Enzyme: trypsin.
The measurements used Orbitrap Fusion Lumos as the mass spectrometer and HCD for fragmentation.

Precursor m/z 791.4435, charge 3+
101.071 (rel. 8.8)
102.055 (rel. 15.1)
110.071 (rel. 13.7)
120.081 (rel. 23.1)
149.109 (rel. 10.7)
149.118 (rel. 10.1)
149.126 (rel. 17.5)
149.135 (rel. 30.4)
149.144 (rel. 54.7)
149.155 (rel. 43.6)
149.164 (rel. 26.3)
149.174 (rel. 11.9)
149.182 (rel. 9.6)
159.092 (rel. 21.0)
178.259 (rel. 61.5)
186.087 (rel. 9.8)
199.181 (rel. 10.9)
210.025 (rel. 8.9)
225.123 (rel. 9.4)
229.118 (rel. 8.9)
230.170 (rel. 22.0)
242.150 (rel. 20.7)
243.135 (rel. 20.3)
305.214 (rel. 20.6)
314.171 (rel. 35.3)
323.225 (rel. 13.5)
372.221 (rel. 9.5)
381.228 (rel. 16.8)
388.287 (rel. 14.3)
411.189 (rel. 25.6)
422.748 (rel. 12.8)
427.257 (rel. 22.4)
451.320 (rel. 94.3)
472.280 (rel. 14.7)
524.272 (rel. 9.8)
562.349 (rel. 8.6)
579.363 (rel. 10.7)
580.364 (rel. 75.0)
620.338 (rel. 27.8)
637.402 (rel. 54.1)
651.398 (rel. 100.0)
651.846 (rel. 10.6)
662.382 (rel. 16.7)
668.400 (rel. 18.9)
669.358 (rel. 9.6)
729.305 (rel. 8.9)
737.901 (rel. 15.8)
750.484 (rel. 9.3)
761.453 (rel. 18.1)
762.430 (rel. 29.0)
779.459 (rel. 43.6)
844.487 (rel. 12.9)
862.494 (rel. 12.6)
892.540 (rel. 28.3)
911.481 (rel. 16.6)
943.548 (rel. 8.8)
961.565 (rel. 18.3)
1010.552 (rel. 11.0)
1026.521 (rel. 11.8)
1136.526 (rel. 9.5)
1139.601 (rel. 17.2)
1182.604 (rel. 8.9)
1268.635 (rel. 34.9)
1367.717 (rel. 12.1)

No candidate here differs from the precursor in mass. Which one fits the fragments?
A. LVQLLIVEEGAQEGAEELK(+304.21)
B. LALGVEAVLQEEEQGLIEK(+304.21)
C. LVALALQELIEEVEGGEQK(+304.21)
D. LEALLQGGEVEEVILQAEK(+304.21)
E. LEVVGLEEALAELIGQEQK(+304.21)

Answer: D
How many b and y ions match? 1 for A, 2 for B, 1 for C, 14 for D and 2 for E.

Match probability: 0.99
Interpreted peaks: 101.071 [immonium Q], 102.055 [immonium E], 186.087 [internal QG], 225.123 [b2-18], 229.118 [internal EV], 242.150 [internal LQ], 243.135 [b2], 305.214 [whole tag], 314.171 [b3], 381.228 [y4-18^2+], 427.257 [b4], 451.320 [y1], 562.349 [y2-18], 580.364 [y2], 651.398 [y3], 668.400 [b6], 761.453 [y4-18], 762.430 [y4-17], 779.459 [y4], 892.540 [y5], 911.481 [b9], 1010.552 [b10], 1139.601 [b11], 1268.635 [b12], 1367.717 [b13]